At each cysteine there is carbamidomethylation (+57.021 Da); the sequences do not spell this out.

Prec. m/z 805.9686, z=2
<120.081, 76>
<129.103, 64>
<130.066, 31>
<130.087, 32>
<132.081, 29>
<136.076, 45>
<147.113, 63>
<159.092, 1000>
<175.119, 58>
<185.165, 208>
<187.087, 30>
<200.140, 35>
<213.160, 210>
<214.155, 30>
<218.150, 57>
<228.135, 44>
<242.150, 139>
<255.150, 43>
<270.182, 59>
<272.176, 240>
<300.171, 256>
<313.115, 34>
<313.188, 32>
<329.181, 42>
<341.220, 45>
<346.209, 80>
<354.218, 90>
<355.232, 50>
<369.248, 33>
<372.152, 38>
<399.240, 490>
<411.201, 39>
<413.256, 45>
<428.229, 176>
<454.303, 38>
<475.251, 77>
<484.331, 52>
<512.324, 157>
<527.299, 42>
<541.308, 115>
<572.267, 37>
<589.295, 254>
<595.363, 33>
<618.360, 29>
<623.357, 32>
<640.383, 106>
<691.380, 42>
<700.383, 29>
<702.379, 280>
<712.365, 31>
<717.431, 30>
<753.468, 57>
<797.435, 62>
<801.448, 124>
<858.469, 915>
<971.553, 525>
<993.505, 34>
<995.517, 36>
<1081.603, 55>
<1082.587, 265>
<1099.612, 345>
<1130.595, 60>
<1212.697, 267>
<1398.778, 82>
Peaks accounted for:
* 147.113 = y1 +K
* 218.150 = y2 +A
* 346.209 = y3 +Q
* 475.251 = y4 +E
* 589.295 = y5 +N
* 702.379 = y6 +I
* 801.448 = y7 +V
* 858.469 = y8 +G
* 971.553 = y9 +L
* 1099.612 = y10 +Q
* 1212.697 = y11 +L
* 1398.778 = y12 +W
* 213.160 = b2 +VL
* 399.240 = b3 +W
* 512.324 = b4 +L
* 640.383 = b5 +Q
* 753.468 = b6 +L
* 129.103 = y1-H2O
* 130.087 = y1-NH3
* 200.140 = y2-H2O
* 329.181 = y3-NH3
* 572.267 = y5-NH3
* 1081.603 = y10-H2O
* 1082.587 = y10-NH3
* 541.308 = y10-H2O 2+
* 691.380 = y12-NH3 2+
* 623.357 = b5-NH3
* 185.165 = a2
* 484.331 = a4
* 214.155 = internal LQ-CO
* 228.135 = internal IN
* 242.150 = internal LQ
* 270.182 = internal LGV
* 272.176 = internal LW-CO
* 300.171 = internal LW
* 355.232 = internal LQL
* 372.152 = internal NEQ
* 413.256 = internal LWL
* 428.229 = internal WLQ
* 159.092 = W immonium
Leading candidate: VLWLQLGVINEQAK
Posterior probability: 0.99
Other contenders: -
Modifications: none | Formula: C75H123N19O20 | Calculated monoisotopic mass: 1609.9192 Da | Error: +2.2 ppm | Share of listed intensity explained: 88% | Bond coverage: 12 of 13 | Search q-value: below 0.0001 | Protein: CoA-binding protein (GPY51_00210, A0A6L9JLS7) | Species: Photorhabdus laumondii | Order not shown by the fragments: V1-L2

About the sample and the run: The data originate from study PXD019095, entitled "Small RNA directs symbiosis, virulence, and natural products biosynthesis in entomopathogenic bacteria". Sample source (organism): Photorhabdus laumondii. The protease here was trypsin. Data were collected on Q Exactive.